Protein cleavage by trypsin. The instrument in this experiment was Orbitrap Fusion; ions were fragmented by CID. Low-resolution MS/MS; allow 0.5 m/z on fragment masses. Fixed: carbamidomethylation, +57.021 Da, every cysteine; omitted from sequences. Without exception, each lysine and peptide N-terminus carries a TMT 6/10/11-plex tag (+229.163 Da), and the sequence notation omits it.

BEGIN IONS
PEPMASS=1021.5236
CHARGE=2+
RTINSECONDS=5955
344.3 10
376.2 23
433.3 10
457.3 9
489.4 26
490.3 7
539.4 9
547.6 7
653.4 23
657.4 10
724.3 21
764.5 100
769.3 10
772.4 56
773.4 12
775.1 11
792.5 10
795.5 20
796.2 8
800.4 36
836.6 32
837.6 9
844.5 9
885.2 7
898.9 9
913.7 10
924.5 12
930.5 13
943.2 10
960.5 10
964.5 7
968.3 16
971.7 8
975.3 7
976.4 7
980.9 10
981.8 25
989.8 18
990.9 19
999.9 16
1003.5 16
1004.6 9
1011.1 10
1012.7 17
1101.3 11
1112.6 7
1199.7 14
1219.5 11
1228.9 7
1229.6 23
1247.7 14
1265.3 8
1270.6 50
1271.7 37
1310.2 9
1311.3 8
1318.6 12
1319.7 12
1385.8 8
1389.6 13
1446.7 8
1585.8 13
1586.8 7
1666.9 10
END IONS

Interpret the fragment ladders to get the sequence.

With m/z 1021.5236 and charge 2+, the precursor has a neutral mass of 2041.033 Da.

y ladder as read from the C-terminus, with water plus a proton (19.018) as the base:
y1 376.2: +357.2 = K(+229.16)
y2 539.4: +163.2 = Y
y 653.4: +114.0 = a mass that would fit N, or G + G
y 724.3: +70.9 = A
y 795.5: +71.2 = A
y 924.5: +129.0 = E
y 1112.6: +188.1 = a gap (could be G + M, or S + T, in either order)
y 1199.7: +87.1 = S
y 1270.6: +70.9 = A
y 1385.8: +115.2 = D
y 1585.8: +200.0 = a gap (could be A + E, or L/I + S, or T + V, in either order)
What is left from the last y ion to MH+: 456.2 = a gap (could be A + R, or L/I + N, or Q + V, after taking off the terminal +229.16, in either order)

b series, read from the N-terminus, starting from a proton (1.007):
b1 344.3: +343.3 = N with the terminal +229.16
b2 457.3: +113.0 = L/I
b4 657.4: +200.1 = a gap (could be A + E, or L/I + S, or T + V, in either order)
b5 772.4: +115.0 = D
b7 930.5: +158.1 = a gap (could be A + S, or G + T, in either order)
b 1247.7: +317.2 = a gap (could be M + W, in either order)
b 1318.6: +70.9 = A
b 1389.6: +71.0 = A
b 1446.7: +57.1 = G
b 1666.9: +220.2 = a gap (could be G + Y, in either order)
Step from the final b ion to the whole peptide (MH+ - H2O): 357.1 = K(+229.16)

From b 1446.7, y 539.4 and the neutral mass: 56.9 = G

Partial sequence: NL<gap 200.1>DAS<gap 188.1>EAAGGYK. L = Leu or Ile.

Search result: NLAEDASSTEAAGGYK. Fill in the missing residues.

The gap of 200.1 is AE, calculated 200.080.
The gap of 188.1 is ST, calculated 188.080.
Whole peptide: calculated 2041.037 Da, measured 2041.033.

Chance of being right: 0.99
Fragment matches:
  772.4 b5
  1270.6 y11
  1271.7 y11 iso1
  653.4 y4
  1229.6 b10-H2O
  376.2 y1
  724.3 y5
  795.5 y6
  1012.7 p-H2O^2
  1247.7 b10
  1199.7 y10
  1389.6 b12
  930.5 b7
  1585.8 y14
  1318.6 b11
  773.4 b5 iso1
  924.5 y7
  1319.7 b11 iso1
  1666.9 b15
  657.4 b4
  344.3 b1
  539.4 y2
  457.3 b2
  1446.7 b13
  1385.8 y12
  1112.6 y9
  1586.8 y14 iso1